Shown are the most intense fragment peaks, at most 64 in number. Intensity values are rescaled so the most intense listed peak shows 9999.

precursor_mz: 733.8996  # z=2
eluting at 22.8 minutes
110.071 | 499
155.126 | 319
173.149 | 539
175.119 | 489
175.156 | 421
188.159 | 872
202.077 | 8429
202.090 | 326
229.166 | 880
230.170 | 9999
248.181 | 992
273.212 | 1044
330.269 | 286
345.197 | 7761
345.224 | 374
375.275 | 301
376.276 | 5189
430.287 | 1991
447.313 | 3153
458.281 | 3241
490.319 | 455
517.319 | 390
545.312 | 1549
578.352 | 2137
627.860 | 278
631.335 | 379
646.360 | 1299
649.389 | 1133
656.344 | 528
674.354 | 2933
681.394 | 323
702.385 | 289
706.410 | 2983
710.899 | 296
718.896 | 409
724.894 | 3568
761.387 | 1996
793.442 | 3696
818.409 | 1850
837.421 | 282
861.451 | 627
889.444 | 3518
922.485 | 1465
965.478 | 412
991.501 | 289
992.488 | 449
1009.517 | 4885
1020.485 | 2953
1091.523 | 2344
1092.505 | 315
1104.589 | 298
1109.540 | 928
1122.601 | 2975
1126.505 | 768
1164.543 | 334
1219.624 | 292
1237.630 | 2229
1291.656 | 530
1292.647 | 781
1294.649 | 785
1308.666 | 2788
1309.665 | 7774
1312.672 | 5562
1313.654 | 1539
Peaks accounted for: y1 +K[+229.1629] (376.276), y2 +A (447.313), y3 +M (578.352), y4 +A (649.389), y5 +G (706.410), y6 +S (793.442), y7 +E (922.485), y8 +S (1009.517), y9 +I (1122.601), b1 +[+229.1629]-D (345.197), b2 +I (458.281), b3 +S (545.312), b4 +E (674.354), b5 +S (761.387), b6 +G (818.409), b7 +A (889.444), b8 +M (1020.485), b9 +A (1091.523), y8-H2O (991.501), y8-NH3 (992.488), y9-H2O (1104.589), b4-H2O (656.344), a2 (430.287), a3 (517.319), a4 (646.360), a7 (861.451), prec-H2O^2 (724.894), cleaved tag (230.170)
Best candidate: [+229.1629]-DISESGAMAK[+229.1629]
P(correct): 0.99
Mods: a TMT 6/10/11-plex tag on the N-terminus and a TMT 6/10/11-plex tag on K10 | Monoisotopic mass: 1465.7852 Da

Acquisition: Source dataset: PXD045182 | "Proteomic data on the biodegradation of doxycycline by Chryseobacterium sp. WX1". Derived from Chryseobacterium sp. P567. Experimental condition: strain: WX1; material: cells; time: 24 h; medium: doxycycline degradation medium. The proteins underwent trypsin digestion. For these measurements the instrument was Orbitrap Exploris 480 and fragmentation was done by HCD.